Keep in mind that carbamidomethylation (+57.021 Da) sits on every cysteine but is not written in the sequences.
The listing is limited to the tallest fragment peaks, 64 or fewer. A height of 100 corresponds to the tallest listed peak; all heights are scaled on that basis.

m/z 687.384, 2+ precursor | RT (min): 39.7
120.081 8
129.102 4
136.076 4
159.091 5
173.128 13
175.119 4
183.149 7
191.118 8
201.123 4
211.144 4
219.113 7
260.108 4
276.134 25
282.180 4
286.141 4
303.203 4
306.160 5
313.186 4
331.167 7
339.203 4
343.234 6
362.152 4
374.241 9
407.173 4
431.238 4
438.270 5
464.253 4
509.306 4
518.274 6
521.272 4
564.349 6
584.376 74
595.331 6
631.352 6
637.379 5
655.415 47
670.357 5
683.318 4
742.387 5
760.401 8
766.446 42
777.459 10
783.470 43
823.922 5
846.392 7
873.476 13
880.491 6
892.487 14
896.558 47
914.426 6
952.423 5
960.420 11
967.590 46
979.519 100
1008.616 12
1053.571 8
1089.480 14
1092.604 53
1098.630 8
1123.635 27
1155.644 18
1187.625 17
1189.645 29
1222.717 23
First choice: AFGMAIQAPLAGVK
Estimated confidence: 0.99
Modified residues: none | Chemical formula: C63H104N16O16S | Calculated mass: 1372.7537 Da | Source protein: Uncharacterized protein (PPAR00522_LOCUS7447, A0A7S0UWT8) | Protein positions: 54-67 | Residues the ladder does not order: A1-F2, P9-L10, G12-K14
Ion assignments:
120.081 8 Imm-F
129.102 4 y1-H2O
136.076 4 n/a
159.091 5 n/a
173.128 13 n/a
175.119 4 n/a
183.149 7 int. PL-CO
191.118 8 a2
201.123 4 n/a
211.144 4 int. PL
219.113 7 b2
260.108 4 int. GMA
276.134 25 b3
282.180 4 int. APL
286.141 4 n/a
303.203 4 y3
306.160 5 n/a
313.186 4 int. AIQ
331.167 7 n/a
339.203 4 int. PLAG
343.234 6 n/a
362.152 4 n/a
374.241 9 y4
407.173 4 b4
431.238 4 n/a
438.270 5 int. PLAGV
464.253 4 n/a
509.306 4 n/a
518.274 6 n/a
521.272 4 n/a
564.349 6 n/a
584.376 74 y6
595.331 6 n/a
631.352 6 n/a
637.379 5 n/a
655.415 47 y7
670.357 5 n/a
683.318 4 n/a
742.387 5 n/a
760.401 8 n/a
766.446 42 y8-NH3
777.459 10 n/a
783.470 43 y8
823.922 5 n/a
846.392 7 n/a
873.476 13 n/a
880.491 6 n/a
892.487 14 n/a
896.558 47 y9
914.426 6 n/a
952.423 5 n/a
960.420 11 n/a
967.590 46 y10
979.519 100 n/a
1008.616 12 n/a
1053.571 8 b11-H2O
1089.480 14 n/a
1092.604 53 n/a
1098.630 8 y11
1123.635 27 n/a
1155.644 18 y12
1187.625 17 n/a
1189.645 29 n/a
1222.717 23 n/a

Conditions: Taxonomy: Polytomella sp. SAG 198.80. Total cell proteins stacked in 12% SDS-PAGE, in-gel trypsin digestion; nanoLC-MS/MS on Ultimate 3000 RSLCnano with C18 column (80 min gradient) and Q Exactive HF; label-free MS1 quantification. The sample: strain: SAG 198.80; material: cells; medium: HBP medium with butyrate (1 gC/L); time: exponential growth phase. The proteins underwent trypsin digestion. Source instrument: Q Exactive HF.